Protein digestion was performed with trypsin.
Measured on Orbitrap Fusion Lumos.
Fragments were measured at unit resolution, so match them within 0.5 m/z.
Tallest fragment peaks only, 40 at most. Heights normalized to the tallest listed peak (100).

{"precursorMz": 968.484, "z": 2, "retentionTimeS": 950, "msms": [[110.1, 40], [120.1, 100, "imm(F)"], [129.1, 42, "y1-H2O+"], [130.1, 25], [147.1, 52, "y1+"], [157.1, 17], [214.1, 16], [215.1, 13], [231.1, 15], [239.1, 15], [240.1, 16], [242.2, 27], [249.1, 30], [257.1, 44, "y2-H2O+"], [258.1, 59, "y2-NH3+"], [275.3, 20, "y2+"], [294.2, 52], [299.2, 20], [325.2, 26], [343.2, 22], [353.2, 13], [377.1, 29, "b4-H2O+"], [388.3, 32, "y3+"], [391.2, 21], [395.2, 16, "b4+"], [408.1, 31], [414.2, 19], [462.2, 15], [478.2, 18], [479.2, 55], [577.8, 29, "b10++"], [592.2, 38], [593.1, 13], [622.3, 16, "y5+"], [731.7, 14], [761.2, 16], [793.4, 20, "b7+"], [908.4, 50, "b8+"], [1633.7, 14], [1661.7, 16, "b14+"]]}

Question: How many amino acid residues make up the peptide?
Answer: 16 residues long.

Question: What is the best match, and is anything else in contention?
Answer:
1) [-17.0265]-QPVSERLDFVC[+57.0215]SFLQK | 0.99

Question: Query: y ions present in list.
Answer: y1, y2, y3 and y5.

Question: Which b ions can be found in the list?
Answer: b4, b7, b8, b10 and b14.

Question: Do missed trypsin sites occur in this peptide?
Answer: The count is 1, after R6.

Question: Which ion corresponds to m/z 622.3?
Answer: The ion y5+ accounts for m/z 622.3: the last 5 residues (SFLQK), charge 1+.